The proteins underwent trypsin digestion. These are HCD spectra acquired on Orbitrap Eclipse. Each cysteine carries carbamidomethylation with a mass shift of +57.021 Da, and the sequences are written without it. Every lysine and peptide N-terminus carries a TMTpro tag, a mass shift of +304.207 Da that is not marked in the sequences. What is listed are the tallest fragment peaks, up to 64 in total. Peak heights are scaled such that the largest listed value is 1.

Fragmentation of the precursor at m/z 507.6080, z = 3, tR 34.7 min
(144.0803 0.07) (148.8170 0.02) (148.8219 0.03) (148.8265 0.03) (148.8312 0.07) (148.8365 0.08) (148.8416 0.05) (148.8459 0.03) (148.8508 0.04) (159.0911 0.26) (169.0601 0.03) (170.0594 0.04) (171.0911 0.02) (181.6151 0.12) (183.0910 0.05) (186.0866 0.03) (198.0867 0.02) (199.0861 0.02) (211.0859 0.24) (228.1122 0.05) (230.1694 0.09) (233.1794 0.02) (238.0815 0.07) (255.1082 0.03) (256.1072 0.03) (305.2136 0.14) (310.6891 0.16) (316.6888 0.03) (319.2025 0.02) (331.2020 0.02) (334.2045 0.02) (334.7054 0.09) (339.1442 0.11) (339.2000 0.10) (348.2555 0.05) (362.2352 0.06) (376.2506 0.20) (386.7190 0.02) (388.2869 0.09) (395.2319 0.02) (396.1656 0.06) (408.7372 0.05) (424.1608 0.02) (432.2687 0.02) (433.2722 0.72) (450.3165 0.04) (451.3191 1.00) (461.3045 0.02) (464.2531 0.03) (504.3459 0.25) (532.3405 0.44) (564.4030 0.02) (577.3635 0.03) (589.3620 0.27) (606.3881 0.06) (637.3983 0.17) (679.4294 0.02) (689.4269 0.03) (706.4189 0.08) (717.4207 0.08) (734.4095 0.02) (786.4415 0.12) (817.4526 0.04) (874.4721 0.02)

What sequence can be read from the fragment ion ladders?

The precursor ion (m/z 507.6080, charge 3+) has a neutral mass of 1519.802 Da.

Series: b; read from: N-terminus; start: a proton (1.007):
b1 376.2506: +375.2433 = A with the terminal +304.21
b2 433.2722: +57.0216 = G
b3 532.3405: +99.0683 = V
b4 589.3620: +57.0215 = G
b5 717.4207: +128.0587 = Q
MH+ minus water minus the last b ion: 785.38 = a stretch of undetermined residues

Together the steps give AGVGQ[785.38], with each open stretch written as its mass.

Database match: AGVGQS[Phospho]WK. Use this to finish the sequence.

S[Phospho]WK[TMTpro] weighs 785.380, for the gap of 785.38.
Peptide mass: 1519.805 Da (calculated).

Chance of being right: 0.99
Annotated peaks: 159.0911: immonium W, 186.0866: GQ internal, 305.2136: intact tag, 310.6891: y2-NH3++, 319.2025: y2++, 348.2555: a1+, 376.2506: b1+, 433.2722: b2+, 451.3191: y1+, 504.3459: a3+, 532.3405: b3+, 589.3620: b4+, 637.3983: y2+, 689.4269: a5+, 706.4189: y3-H3PO4+, 717.4207: b5+, 786.4415: b6-H3PO4+